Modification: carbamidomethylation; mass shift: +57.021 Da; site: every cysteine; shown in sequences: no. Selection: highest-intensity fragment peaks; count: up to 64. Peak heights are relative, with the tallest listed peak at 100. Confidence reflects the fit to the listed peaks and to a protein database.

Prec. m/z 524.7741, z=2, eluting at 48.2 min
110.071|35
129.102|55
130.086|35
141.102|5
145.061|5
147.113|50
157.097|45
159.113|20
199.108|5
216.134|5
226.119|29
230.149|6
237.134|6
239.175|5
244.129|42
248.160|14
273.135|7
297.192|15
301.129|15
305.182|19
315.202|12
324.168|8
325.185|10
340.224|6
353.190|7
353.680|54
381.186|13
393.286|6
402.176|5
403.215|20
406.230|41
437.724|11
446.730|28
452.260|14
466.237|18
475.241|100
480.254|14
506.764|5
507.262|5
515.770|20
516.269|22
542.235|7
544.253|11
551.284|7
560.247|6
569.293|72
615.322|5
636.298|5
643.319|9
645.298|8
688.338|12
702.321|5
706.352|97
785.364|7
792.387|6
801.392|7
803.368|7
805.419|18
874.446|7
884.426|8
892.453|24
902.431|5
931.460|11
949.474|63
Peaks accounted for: 147.113 [y1 +K], 248.160 [y2 +T], 305.182 [y3 +G], 406.230 [y4 +T], 569.293 [y5 +Y], 706.352 [y6 +H], 353.680 [y6++], 805.419 [y7 +V], 403.215 [y7++], 892.453 [y8 +S], 446.730 [y8++], 949.474 [y9 +G], 475.241 [y9++], 157.097 [b2 +VG], 244.129 [b3 +S], 480.254 [b5 +VH], 643.319 [b6 +Y], 801.392 [b8 +TG], 902.431 [b9 +T], 130.086 [y1-NH3], 230.149 [y2-H2O], 551.284 [y5-H2O], 688.338 [y6-H2O], 874.446 [y8-H2O], 437.724 [y8-H2O++], 931.460 [y9-H2O], 466.237 [y9-H2O++], 226.119 [b3-H2O], 325.185 [b4-H2O], 884.426 [b9-H2O], 129.102 [a2], 216.134 [a3], 452.260 [a5], 615.322 [a6], 515.770 [prec-H2O++], 145.061 [int(GS)], 237.134 [int(VH)], 273.135 [int(HY-CO)], 301.129 [int(HY)], 324.168 [int(SVH)], 381.186 [int(GSVH)], 402.176 [int(HYT)], 110.071 [immonium H], 516.269 [prec-H2O++ iso1]
Candidates:
#1 VGSVHYTGTK (firm, 99%)
Mods: none
Molecular formula: C46H73N13O15
Precursor error: -1.2 ppm
Intensity explained: 88%
Bond coverage: 9 of 9
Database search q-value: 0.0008
Protein match: Secretory-abundant heat soluble protein 2 (SAHS2, J7MAN2)
Taxon: Ramazzottius varieornatus

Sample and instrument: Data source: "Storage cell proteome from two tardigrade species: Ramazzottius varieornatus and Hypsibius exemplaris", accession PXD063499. Species in the dataset: Ramazzottius varieornatus and Hypsibius exemplaris. Conditions of this sample: material: storage cells; treatment: starved 48 h. Protein digestion was performed with trypsin. The measurements used Orbitrap Exploris 480 as the mass spectrometer and HCD for fragmentation.